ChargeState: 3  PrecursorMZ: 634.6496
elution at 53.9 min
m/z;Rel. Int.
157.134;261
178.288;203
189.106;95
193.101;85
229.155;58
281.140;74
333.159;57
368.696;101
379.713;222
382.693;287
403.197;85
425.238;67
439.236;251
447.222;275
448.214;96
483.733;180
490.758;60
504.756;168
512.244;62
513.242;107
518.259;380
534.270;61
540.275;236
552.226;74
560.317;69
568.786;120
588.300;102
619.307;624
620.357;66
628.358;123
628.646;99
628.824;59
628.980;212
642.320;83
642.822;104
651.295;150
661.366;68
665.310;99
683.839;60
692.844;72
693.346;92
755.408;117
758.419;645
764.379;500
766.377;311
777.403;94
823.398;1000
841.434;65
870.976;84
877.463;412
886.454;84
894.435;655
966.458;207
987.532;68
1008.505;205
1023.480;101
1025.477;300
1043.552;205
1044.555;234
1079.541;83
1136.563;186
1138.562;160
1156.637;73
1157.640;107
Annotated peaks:
- 447.222: y(4)
- 518.259: y(5)
- 619.307: y(6)
- 766.377: y(7)
- 823.398: y(8)
- 894.435: y(9)
- 1025.477: y(10)
- 513.242: y(10)^2+
- 1138.562: y(11)
- 534.270: b(5)
- 665.310: b(6)
- 333.159: b(6)^2+
- 764.379: b(7)
- 382.693: b(7)^2+
- 877.463: b(8)
- 439.236: b(8)^2+
- 1008.505: b(9)
- 504.756: b(9)^2+
- 1079.541: b(10)
- 540.275: b(10)^2+
- 1136.563: b(11)
- 568.786: b(11)^2+
- 642.320: b(12)^2+
- 692.844: b(13)^2+
- 403.197: y(8)-H2O^2+
- 683.839: b(13)-H2O^2+
- 628.646: p-H2O^3+
- 628.980: p-NH3^3+
- 552.226: internal PADHM
- 651.295: internal PADHMV
- 642.822: b(12)^2+ iso1
- 693.346: b(13)^2+ iso1
Possible identities:
1) IPADHMVLMAGFTAGNEK	99%
Chemical formula: C83H132N22O25S2
Theoretical neutral mass: 1900.9175 Da
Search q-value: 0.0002
Stretches of unproven order: I1-H5, G15-K18

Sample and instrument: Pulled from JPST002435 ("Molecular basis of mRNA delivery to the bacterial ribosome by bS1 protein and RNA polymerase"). The sample comes from Escherichia coli. Protein digestion was performed with trypsin. The peptide ions were fragmented by HCD; the mass spectrometer was Orbitrap Fusion Lumos.